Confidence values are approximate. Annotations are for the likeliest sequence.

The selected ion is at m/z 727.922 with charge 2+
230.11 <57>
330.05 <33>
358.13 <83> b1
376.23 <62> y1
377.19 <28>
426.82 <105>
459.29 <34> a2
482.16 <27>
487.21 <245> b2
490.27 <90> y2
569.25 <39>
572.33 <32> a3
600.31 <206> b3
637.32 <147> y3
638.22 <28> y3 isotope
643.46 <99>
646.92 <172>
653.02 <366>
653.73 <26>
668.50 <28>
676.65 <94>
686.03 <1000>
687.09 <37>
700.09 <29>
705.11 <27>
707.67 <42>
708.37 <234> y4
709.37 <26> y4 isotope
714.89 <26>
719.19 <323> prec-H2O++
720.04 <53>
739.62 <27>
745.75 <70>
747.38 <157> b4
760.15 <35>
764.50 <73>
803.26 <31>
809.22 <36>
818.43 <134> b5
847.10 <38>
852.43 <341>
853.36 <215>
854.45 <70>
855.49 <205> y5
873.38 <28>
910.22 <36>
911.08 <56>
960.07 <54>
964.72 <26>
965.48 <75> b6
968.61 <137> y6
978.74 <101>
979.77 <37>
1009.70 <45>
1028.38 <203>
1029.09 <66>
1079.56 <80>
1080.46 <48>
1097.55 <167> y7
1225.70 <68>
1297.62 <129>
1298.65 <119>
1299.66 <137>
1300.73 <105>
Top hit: [TMT6plex]-QELFAFNK[TMT6plex]
Estimated confidence: 0.99
Runners-up: none
Modified residues: a TMT 6/10/11-plex tag on the N-terminus and a TMT 6/10/11-plex tag on K8
Elemental formula: C63[13C]8H109N13[15N]2O17
Cleavages seen: 7 of 7
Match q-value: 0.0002
Neutral mass: 1453.829 Da
Order taken from the database: none

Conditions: Sample origin: Homo sapiens. The peptides result from digestion with trypsin. The instrument in this experiment was Orbitrap Fusion; ions were fragmented by CID. The fragment scans are low resolution (about ±0.5 m/z).